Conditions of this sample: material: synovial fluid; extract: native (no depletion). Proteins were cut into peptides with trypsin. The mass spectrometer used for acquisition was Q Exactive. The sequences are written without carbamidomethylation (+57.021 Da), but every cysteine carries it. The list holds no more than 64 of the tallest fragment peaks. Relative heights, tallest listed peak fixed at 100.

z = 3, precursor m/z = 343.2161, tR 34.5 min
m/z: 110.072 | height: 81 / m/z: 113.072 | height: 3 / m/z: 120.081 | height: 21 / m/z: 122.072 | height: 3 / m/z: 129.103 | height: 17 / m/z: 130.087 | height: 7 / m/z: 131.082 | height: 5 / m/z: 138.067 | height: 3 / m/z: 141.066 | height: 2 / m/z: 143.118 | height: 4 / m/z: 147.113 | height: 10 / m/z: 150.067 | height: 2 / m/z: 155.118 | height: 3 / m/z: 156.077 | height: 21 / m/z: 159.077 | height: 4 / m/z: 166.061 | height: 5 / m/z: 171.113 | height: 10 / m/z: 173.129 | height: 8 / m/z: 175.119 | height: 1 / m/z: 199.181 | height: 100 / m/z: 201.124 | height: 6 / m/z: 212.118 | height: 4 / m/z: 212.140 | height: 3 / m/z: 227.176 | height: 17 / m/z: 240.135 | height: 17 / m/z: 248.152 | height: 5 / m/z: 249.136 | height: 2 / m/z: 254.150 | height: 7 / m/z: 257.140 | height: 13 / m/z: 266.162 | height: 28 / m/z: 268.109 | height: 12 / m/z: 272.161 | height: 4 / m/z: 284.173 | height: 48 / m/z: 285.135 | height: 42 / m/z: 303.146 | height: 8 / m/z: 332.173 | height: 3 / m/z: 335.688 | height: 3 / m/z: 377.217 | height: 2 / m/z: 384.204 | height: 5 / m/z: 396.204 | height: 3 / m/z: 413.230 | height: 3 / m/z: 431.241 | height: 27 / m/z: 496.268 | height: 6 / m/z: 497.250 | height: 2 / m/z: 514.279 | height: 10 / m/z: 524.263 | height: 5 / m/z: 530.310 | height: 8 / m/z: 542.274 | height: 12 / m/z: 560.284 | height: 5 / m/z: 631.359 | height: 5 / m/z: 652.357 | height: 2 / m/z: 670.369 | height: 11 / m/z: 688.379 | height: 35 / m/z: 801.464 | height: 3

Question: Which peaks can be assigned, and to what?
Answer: y1 = 147.113, y2 = 284.173, y3 = 431.241, y4 = 530.310, y5 = 631.359, y6 = 688.379, y7 = 801.464, b2 = 227.176, y1-H2O = 129.103, y1-NH3 = 130.087, y2-H2O = 266.162, y3-H2O = 413.230, y6-H2O = 670.369, y6-H2O++ = 335.688, a2 = 199.181, int. GT-CO = 131.082, int. GT-H2O = 141.066, int. IG-CO = 143.118, int. GT = 159.077, int. IG = 171.113, int. TV-CO = 173.129, int. TV = 201.124, int. IGT-H2O = 254.150, int. FH-CO = 257.140, int. IGT = 272.161, int. FH = 285.135, int. VFH = 384.204, Imm-H = 110.072, Imm-F = 120.081

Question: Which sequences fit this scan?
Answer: LLIGTVFHK, 0.99

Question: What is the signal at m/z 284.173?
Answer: The signal at m/z 284.173 corresponds to y2, namely the last 2 residues (HK), charge 1+.

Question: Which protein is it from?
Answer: Paraoxonase (PON1, F7DTV1), residues 374 to 382; number of other genes with the same peptide: 1.